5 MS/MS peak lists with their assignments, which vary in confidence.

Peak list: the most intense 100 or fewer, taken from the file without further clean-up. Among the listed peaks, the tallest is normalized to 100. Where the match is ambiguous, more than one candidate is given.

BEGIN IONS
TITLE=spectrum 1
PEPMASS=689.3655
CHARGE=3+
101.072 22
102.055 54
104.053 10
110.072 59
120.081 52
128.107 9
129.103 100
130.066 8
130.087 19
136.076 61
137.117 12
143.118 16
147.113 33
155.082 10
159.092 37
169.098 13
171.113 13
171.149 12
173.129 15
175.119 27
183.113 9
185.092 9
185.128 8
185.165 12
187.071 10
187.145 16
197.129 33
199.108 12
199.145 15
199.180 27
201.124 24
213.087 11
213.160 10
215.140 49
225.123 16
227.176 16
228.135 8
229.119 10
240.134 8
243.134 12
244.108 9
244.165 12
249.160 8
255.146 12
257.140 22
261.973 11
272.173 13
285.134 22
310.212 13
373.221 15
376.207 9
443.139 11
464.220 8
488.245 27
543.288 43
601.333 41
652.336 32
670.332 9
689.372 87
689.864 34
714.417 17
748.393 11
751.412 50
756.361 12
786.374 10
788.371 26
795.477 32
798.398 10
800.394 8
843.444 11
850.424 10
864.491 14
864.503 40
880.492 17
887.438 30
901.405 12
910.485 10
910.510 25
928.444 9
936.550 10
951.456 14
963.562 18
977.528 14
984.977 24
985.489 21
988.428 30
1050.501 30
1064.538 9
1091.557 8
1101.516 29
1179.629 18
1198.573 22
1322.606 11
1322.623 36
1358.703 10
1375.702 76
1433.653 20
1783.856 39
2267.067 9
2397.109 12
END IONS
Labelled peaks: [(175.119, "y1 +R"), (272.173, "y2 +P"), (543.288, "y5 +PSS"), (786.374, "y7 +NE"), (901.405, "y8 +D"), (988.428, "y9 +S"), (1101.516, "y10 +L"), (652.336, "b6"), (751.412, "b7 +V"), (376.207, "b7^2"), (864.491, "b8 +I"), (963.562, "b9 +V"), (255.146, "y2-NH3"), (120.081, "b2-NH3^2"), (1375.702, "b13-NH3"), (102.055, "imm E")]
Call: RVPSPDVIVLSDNEPSSPR via the M+2 peak
Est. probability: 99%
Chemical formula: C88H146N26O31

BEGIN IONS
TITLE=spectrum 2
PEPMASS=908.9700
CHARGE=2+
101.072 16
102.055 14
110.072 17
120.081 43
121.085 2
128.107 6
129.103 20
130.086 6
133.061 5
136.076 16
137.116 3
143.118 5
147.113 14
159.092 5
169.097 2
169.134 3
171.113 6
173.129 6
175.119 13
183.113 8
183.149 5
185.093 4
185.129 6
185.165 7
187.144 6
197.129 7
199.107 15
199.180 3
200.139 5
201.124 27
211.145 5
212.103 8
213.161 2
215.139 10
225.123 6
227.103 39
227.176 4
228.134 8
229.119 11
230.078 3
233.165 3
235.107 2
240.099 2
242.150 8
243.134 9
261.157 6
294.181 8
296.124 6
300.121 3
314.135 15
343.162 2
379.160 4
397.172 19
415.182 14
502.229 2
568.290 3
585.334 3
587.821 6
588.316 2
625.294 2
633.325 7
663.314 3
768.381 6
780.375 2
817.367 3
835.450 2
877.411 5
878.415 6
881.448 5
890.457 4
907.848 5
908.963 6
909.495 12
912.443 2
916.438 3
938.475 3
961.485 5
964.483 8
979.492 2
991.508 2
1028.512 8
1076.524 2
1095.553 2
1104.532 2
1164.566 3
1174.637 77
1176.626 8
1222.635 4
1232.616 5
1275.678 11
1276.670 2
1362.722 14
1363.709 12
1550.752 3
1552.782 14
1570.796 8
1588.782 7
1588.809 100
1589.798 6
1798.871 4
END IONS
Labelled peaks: [(147.113, "y1 +K"), (294.181, "y2 +F"), (835.450, "y7"), (1174.637, "y10 +PIE"), (587.821, "y10^2"), (1275.678, "y11 +T"), (1362.722, "y12 +S"), (1588.809, "y14 +PE"), (229.119, "b2 +EV"), (129.103, "y1-H2O"), (130.086, "y1-NH3"), (1570.796, "y14-H2O"), (102.055, "a1"), (201.124, "a2"), (908.963, "prec^2"), (169.134, "internal VP-CO"), (171.113, "internal TP-CO"), (183.149, "internal PI-CO"), (185.129, "internal AL"), (197.129, "internal VP"), (199.107, "internal TP"), (211.145, "internal PI"), (215.139, "internal IE-CO"), (225.123, "internal IE-H2O"), (227.103, "internal PE"), (243.134, "internal IE"), (296.124, "internal PES-H2O"), (314.135, "internal PES"), (415.182, "internal PEST"), (120.081, "imm F"), (121.085, "imm F+i")]
Call: EVPESTPIEEVEALFK
Est. probability: 90%
Chemical formula: C82H129N17O29 | Precursor mass error: +6.2 ppm | Protein match: La ribonucleoprotein 4B (LARP4B, A0A8V0XS45)

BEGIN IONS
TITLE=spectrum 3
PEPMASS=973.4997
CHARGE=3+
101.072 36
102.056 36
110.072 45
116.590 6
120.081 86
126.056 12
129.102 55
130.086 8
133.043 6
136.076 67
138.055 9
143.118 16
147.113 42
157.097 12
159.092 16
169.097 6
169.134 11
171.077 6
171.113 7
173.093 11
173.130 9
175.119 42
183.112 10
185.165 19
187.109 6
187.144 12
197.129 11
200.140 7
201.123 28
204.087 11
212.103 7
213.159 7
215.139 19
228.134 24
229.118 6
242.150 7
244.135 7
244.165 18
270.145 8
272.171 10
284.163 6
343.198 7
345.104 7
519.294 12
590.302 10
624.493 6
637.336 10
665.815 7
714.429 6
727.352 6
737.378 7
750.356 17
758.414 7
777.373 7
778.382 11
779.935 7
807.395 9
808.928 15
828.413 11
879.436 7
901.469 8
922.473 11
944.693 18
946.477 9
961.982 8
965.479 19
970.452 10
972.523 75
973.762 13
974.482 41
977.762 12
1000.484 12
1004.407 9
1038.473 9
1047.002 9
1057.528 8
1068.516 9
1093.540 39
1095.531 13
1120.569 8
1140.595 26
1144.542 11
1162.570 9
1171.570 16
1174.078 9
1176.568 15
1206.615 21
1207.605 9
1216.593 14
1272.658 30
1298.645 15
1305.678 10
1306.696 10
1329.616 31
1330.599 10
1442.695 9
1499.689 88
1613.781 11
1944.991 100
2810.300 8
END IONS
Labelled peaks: [(147.113, "y1 +K"), (965.479, "y8"), (1093.540, "y9 +Q"), (1206.615, "y10 +L"), (1305.678, "y11 +V"), (215.139, "b2 +TL"), (1329.616, "b13"), (1442.695, "b14 +I"), (1499.689, "b15 +G"), (750.356, "b15^2"), (129.102, "y1-H2O"), (130.086, "y1-NH3"), (200.140, "y2-H2O"), (201.123, "y2-NH3"), (901.469, "y16-NH3^2"), (197.129, "b2-H2O"), (1162.570, "b22-NH3^2"), (187.144, "a2"), (345.104, "internal NDD"), (101.072, "imm Q"), (110.072, "imm H"), (120.081, "imm F"), (133.043, "imm C(cam)")]
Call: TLFSLHAGGTNDDIGIVLQC[Carbamidomethyl]LDVM[Oxidation]LAK via the M+1 peak
Est. probability: 90%
Chemical formula: C127H209N33O41S2 | Protein match: Nucleolar complex protein 3 homolog (NOC3L, A0A8V0Z576)

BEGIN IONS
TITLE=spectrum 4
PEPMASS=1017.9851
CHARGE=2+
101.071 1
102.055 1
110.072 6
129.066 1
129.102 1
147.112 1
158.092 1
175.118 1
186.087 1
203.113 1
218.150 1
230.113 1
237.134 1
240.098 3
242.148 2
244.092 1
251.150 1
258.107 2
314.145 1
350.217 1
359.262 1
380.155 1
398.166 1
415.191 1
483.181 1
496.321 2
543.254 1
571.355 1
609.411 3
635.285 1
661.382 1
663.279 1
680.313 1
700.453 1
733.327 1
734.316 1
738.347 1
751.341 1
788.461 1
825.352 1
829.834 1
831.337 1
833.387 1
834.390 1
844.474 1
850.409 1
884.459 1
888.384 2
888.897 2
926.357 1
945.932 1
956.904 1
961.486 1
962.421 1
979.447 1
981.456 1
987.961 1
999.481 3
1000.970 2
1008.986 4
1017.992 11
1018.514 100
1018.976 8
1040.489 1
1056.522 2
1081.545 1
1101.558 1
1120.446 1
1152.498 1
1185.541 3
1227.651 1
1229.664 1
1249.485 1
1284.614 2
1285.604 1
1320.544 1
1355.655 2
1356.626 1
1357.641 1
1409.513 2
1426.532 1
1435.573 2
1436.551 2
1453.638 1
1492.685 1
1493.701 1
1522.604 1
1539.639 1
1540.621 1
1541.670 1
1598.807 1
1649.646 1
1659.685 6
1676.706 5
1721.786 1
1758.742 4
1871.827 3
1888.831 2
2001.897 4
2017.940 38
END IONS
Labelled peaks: [(147.112, "y1 +K"), (359.262, "y3 +VL"), (496.321, "y4 +H"), (609.411, "y5 +I"), (884.459, "y7 +C[Carbamidomethyl]D"), (999.481, "y8 +D"), (1056.522, "y9 +G"), (1185.541, "y10 +E"), (1284.614, "y11 +V"), (1355.655, "y12 +A"), (1492.685, "y13 +H"), (1721.786, "y15 +TQ"), (186.087, "b1 +[Carbamidomethyl]-Q"), (314.145, "b2 +Q"), (415.191, "b3 +T"), (543.254, "b4 +Q"), (680.313, "b5 +H"), (751.341, "b6 +A"), (850.409, "b7 +V"), (979.447, "b8 +E"), (1426.532, "b12"), (1539.639, "b13 +I"), (1676.706, "b14 +H"), (888.384, "b15^2 +V"), (1888.831, "b16 +L"), (129.102, "y1-H2O"), (981.456, "y8-H2O"), (738.347, "y13-NH3^2"), (398.166, "b3-NH3"), (663.279, "b5-NH3"), (733.327, "b6-H2O"), (734.316, "b6-NH3"), (833.387, "b7-NH3"), (962.421, "b8-NH3"), (1409.513, "b12-NH3"), (1522.604, "b13-NH3"), (1659.685, "b14-NH3"), (829.834, "b14-H2O^2"), (1758.742, "b15-NH3"), (1871.827, "b16-NH3"), (158.092, "a1"), (1008.986, "prec-H2O^2"), (230.113, "internal QT"), (237.134, "internal HV"), (251.150, "internal IH"), (350.217, "internal IHV"), (101.071, "imm Q"), (102.055, "imm E"), (110.072, "imm H"), (1493.701, "y13+i")]
Call: [Carbamidomethyl]-QQTQHAVEGDC[Carbamidomethyl]DIHVLK
Est. probability: 55%
Next best: something else, probability 45%

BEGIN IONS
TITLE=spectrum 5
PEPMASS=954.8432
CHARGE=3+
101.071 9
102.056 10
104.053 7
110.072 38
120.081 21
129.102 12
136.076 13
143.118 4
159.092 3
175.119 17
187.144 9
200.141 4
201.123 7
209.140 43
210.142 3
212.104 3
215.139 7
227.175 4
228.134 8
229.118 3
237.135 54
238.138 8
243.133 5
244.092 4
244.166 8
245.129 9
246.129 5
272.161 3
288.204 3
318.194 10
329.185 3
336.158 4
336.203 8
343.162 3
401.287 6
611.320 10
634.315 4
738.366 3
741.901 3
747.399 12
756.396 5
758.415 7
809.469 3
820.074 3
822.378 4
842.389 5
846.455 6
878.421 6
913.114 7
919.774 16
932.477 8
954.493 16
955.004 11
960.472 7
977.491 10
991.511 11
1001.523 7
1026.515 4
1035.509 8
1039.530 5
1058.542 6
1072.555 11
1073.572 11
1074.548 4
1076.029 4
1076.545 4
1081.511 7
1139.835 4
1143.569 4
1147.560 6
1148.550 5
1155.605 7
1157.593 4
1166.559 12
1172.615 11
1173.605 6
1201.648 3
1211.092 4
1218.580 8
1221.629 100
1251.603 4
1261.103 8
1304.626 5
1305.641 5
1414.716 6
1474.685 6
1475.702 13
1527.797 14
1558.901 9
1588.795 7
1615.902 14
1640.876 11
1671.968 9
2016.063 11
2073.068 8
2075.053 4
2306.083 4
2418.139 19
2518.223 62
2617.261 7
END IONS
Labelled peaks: [(634.315, "y6"), (747.399, "y7 +I"), (846.455, "y8 +V"), (977.491, "y9 +M"), (1221.629, "y11 +PF"), (611.320, "y11^2"), (1155.605, "b10"), (1414.716, "b12 +MQ"), (1527.797, "b13 +L"), (1640.876, "b14 +L"), (2016.063, "b17 +PFM"), (129.102, "y1-H2O"), (960.472, "y9-NH3"), (1039.530, "b9-NH3"), (102.056, "a1"), (101.071, "imm Q"), (104.053, "imm M"), (120.081, "imm F")]
Call: EKKELLDEAVMQLLPFMVITNANSK via the M+1 peak
Est. probability: 90%
Chemical formula: C127H213N31O39S2 | Protein match: HEAT repeat-containing protein 1 (HEATR1, A0A8V0Y8Z0)

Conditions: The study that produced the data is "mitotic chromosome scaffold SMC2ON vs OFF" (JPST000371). The sample derives from Gallus gallus. The study compares the protein composition of mitotic chromosome scaffolds from chicken cells with the condensin subunit SMC2 switched on or off. It uses SILAC labelling so that both conditions are mixed and quantified within the same runs. The enzyme used for digestion was trypsin. The instrument in this experiment was LTQ Orbitrap Velos.